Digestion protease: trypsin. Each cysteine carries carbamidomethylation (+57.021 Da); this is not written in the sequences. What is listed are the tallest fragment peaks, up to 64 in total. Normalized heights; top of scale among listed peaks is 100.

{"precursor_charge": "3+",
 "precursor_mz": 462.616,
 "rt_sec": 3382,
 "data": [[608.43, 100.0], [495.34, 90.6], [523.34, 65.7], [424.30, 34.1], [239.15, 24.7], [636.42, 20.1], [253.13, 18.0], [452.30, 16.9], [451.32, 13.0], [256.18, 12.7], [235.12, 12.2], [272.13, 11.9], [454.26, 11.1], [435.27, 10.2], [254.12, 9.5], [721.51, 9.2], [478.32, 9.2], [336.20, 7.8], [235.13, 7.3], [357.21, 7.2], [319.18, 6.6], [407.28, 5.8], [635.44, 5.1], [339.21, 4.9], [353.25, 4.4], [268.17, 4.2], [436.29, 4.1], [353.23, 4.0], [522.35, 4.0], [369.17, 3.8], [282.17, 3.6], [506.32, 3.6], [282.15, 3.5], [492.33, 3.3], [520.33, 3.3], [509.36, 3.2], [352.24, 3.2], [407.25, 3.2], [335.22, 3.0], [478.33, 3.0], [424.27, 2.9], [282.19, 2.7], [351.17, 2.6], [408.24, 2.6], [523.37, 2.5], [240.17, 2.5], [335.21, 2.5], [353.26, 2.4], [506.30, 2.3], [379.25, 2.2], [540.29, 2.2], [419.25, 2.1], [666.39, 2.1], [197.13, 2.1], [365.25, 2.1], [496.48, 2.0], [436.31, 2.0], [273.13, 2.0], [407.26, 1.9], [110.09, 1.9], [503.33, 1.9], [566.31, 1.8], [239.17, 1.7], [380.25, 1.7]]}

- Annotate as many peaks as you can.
  253.13 = y2+ | 540.29 = y5+ | 319.18 = y6++ | 256.18 = b2+ | 353.23 = b3+ | 452.30 = b4+ | 523.34 = b5+ | 636.42 = b6+ | 235.12 = y2-H2O+ | 239.15 = b2-NH3+ | 335.22 = b3-H2O+ | 336.20 = b3-NH3+ | 435.27 = b4-NH3+ | 506.32 = b5-NH3+ | 424.30 = a4+ | 495.34 = a5+ | 608.43 = a6+ | 254.12 = int. PSS-H2O | 268.17 = int. PVA | 272.13 = int. PSS | 424.27 = int. RPVA

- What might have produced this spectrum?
  VRPVALIPSSIPH [0.99]

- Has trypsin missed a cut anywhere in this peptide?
  There are none.

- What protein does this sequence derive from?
  NAD-dependent protein deacetylase sirtuin-1 (SIRT1, Q96EB6), residues 445 to 457.

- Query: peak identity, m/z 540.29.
  m/z 540.29, ion y5+, the last 5 residues (SSIPH), charge 1+.